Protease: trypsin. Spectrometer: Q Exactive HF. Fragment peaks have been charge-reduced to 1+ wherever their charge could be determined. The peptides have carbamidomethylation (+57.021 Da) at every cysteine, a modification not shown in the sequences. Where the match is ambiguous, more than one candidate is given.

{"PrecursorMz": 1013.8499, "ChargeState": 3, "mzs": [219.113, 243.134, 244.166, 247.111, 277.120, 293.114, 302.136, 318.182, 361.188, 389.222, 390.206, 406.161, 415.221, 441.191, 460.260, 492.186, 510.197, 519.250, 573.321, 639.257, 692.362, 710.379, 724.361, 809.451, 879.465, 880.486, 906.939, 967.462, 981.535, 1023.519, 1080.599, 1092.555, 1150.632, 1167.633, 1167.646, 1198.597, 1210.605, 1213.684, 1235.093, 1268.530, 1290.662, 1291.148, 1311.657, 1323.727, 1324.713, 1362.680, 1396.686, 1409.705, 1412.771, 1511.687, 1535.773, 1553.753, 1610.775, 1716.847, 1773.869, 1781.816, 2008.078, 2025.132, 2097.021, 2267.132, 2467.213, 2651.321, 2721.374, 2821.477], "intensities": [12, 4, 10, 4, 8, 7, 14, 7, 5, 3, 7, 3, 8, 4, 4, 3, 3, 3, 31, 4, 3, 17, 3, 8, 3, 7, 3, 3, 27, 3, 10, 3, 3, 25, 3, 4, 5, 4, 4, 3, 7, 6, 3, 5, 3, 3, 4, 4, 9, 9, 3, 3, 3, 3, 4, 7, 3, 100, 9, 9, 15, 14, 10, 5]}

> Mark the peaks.
573.321  y5
710.379  y6 +H
809.451  y7 +V
880.486  y8 +A
981.535  y9 +T
1167.633  y11 +SV
1323.727  y13 +GV
2097.021  y20
2267.132  y22 +GL
1198.597  y23^2+ +E
1290.662  y25^2+ +LA
2651.321  y26 +A
2821.477  y28 +VA
219.113  b2 +FA
318.182  b3 +V
389.222  b4 +A
460.260  b5 +A
1080.599  b11
1409.705  b14 +AEE
1553.753  b16 +SG
1716.847  b17 +Y
1773.869  b18 +G
2467.213  b25
1150.632  y11-NH3
1535.773  b16-H2O

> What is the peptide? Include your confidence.
FAVAALAEGLHAEESGYGVSVTAVHPGLMR
Assignment confidence: very high
Alternative assignments: nothing close

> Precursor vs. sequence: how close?
Taking 1013.8501 as the calculated m/z, the error equals -0.2 ppm.

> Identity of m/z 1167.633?
m/z 1167.633 represents y11, namely the last 11 residues (SVTAVHPGLMR), charge 1+.